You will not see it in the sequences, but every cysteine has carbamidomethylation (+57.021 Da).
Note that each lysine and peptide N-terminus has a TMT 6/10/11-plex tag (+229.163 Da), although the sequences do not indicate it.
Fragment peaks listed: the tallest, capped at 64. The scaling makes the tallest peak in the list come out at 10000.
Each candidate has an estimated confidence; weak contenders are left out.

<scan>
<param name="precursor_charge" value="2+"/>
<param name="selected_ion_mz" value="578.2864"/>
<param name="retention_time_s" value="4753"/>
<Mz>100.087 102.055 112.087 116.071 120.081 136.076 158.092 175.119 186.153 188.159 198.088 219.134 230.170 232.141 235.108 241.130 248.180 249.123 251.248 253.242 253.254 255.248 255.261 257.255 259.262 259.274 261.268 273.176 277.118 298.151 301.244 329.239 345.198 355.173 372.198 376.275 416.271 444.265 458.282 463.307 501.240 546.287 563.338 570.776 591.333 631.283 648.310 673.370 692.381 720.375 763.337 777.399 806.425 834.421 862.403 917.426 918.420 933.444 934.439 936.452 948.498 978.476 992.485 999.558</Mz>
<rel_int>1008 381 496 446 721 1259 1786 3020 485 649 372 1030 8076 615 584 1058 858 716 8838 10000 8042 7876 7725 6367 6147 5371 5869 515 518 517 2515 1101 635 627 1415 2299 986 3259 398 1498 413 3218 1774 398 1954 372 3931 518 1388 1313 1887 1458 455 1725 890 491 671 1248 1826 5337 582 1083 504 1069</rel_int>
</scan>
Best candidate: VDFEGGM(ox)R
How sure: almost certain, 99%
Modified residues: oxidation on M7
Formula: C46[13C]4H79N12[15N]O16S
Calculated mass: 1154.5593 Da
Matched intensity: 31%
Cleavages seen: 7 of 7
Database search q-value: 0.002
Species: Mytilus galloprovincialis
Neutral mass: 1154.558 Da
Order taken from the database: none
Peaks accounted for:
230.170	tag ion
648.310	y6-64
444.265	b2
546.287	p-64^2
175.119	y1
301.244	a1
591.333	b3
763.337	y7-64
158.092	y1-17
563.338	a3
834.421	b6
777.399	b5
372.198	y4-64
692.381	a4
720.375	b4
329.239	b1
416.271	a2
120.081	imm. F
112.087	imm. R-17
806.425	a6
501.240	y5-64
102.055	imm. E

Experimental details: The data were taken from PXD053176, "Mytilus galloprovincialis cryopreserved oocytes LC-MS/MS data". Sample organism: Mytilus galloprovincialis. Protein cleavage by trypsin. Instrument: LTQ Orbitrap Elite.